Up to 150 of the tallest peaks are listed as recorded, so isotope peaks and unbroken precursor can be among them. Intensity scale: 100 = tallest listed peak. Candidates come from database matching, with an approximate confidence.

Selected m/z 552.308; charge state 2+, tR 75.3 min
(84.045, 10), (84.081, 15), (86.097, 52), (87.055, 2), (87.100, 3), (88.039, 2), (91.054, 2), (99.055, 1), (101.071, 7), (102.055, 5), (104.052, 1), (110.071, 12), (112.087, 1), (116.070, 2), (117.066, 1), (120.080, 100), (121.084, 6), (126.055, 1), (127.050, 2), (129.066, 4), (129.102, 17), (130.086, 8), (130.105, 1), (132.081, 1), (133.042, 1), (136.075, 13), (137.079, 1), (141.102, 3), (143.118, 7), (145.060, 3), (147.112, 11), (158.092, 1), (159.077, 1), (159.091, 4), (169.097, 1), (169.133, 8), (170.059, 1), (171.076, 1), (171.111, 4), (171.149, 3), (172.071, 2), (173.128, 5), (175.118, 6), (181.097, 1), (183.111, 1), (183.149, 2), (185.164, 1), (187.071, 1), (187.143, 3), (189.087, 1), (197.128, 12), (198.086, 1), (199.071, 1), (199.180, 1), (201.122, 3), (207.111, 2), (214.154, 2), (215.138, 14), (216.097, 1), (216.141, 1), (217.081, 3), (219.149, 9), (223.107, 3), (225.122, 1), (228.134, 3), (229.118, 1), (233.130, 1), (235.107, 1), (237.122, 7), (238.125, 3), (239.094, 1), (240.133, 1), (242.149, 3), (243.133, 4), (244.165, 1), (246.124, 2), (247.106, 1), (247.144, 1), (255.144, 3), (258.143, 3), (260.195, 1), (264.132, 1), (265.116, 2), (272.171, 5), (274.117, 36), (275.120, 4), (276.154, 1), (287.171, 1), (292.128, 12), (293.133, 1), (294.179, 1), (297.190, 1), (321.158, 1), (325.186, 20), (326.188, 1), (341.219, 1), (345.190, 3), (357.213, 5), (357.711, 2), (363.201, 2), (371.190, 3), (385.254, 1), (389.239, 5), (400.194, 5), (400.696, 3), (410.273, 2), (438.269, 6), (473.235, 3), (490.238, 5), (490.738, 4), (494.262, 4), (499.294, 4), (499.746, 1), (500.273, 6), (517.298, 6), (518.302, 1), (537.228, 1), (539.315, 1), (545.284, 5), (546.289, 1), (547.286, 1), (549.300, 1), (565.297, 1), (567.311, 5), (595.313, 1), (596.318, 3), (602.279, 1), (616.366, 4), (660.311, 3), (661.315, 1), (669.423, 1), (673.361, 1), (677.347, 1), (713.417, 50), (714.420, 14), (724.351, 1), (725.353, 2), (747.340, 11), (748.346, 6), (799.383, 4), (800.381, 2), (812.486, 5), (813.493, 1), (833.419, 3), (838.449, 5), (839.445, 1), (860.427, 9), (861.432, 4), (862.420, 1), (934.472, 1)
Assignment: GSFVPVQLEK
Match probability: 0.99
Could also be: none close
Bond coverage: 8 of 9; Measured neutral mass: 1102.601 Da
Labelled peaks:
| m/z | ion |
|---|---|
| 147.112 | y1+ |
| 276.154 | y2+ |
| 389.239 | y3+ |
| 517.298 | y4+ |
| 616.366 | y5+ |
| 713.417 | y6+ |
| 357.213 | y6++ |
| 812.486 | y7+ |
| 145.060 | b2+ |
| 292.128 | b3+ |
| 129.102 | y1-H2O+ |
| 130.086 | y1-NH3+ |
| 258.143 | y2-H2O+ |
| 500.273 | y4-NH3+ |
| 127.050 | b2-H2O+ |
| 274.117 | b3-H2O+ |
| 117.066 | a2+ |
| 264.132 | a3+ |
| 169.133 | internal VP-CO |
| 197.128 | internal VP |
| 207.111 | internal SF-CO |
| 214.154 | internal QL-CO |
| 215.138 | internal LE-CO |
| 219.149 | internal FV-CO |
| 225.122 | internal LE-H2O |
| 228.134 | internal VQ |
| 235.107 | internal SF |
| 242.149 | internal QL |
| 243.133 | internal LE |
| 247.144 | internal FV |
| 325.186 | internal PVQ |
| 341.219 | internal VQL |
| 371.190 | internal QLE |
| 438.269 | internal PVQL |
| 567.311 | internal PVQLE |
| 84.045 | immonium E-H2O |
| 84.081 | immonium K-NH3 |
| 86.097 | immonium L/I |
| 101.071 | immonium Q |
| 102.055 | immonium E |
| 120.080 | immonium F |
| 87.100 | immonium L/I isotope |
| 121.084 | immonium F isotope |
| 130.105 | y1-H2O+ isotope |
| 216.141 | internal LE-CO isotope |
| 275.120 | b3-H2O+ isotope |
| 293.133 | b3+ isotope |
| 326.188 | internal PVQ isotope |
| 357.711 | y6++ isotope |
| 518.302 | y4+ isotope |
| 714.420 | y6+ isotope |
| 813.493 | y7+ isotope |

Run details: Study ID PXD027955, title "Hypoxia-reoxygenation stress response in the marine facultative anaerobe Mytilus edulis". Sample origin: Mytilus edulis. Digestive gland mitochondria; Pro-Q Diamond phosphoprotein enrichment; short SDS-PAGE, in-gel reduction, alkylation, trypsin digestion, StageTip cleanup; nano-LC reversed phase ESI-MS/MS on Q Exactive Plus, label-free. Sample details: material: digestive gland mitochondria; extract: phosphoprotein enrichment; treatment: hypoxia-reoxygenation (10 min anoxia, 15 min reoxygenation). Proteolytic enzyme: trypsin.